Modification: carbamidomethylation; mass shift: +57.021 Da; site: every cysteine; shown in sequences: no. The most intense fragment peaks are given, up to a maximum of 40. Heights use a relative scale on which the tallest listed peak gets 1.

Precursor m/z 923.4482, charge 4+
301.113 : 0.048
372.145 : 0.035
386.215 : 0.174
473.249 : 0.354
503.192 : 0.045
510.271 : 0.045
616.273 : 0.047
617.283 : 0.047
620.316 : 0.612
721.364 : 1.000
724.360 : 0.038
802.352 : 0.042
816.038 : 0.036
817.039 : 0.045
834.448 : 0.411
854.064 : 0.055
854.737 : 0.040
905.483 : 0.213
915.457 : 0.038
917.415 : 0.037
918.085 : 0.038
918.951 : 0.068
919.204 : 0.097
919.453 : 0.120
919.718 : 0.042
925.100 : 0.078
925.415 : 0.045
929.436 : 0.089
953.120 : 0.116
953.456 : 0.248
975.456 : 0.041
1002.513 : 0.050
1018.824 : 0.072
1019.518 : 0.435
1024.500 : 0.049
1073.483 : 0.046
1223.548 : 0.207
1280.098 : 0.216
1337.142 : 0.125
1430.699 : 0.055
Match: DGQAMLWDLNDGKHLYTLDSGDIINALTFSPNR [90%]
Precursor mass error: -4.0 ppm
Share of listed intensity explained: 84%
Bonds covered: 14 of 32
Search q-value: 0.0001
Protein: Small ribosomal subunit protein RACK1 (BJG266_LOCUS23720, A0A816CL93)
Measured neutral mass: 3689.764 Da
Order taken from the database: D1-Q3, A4-M5, D8-Y16, T17-D22, P31-R33
Interpreted peaks:
721.364 → y6
620.316 → y5
1019.518 → y9
834.448 → y7
473.249 → y4
953.456 → b26 3+ isotope
1280.098 → b23 2+
905.483 → y8
1223.548 → b22 2+
386.215 → y3
919.453 → precursor-NH3 4+ isotope
953.120 → b26 3+
919.204 → precursor-NH3 4+
929.436 → b16 2+
918.951 → precursor-H2O 4+
1002.513 → y9-NH3
1024.500 → b28 3+
301.113 → b3
616.273 → b6
503.192 → b5
510.271 → y9 2+
802.352 → b7
816.038 → b22 3+

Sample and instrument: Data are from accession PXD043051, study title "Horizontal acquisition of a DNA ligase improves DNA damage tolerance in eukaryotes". The sample analysed here came from Adineta vaga. Experimental condition: material: whole animal soluble protein extract. Proteins were proteolysed with trypsin. The experiment used timsTOF Pro as its mass spectrometer.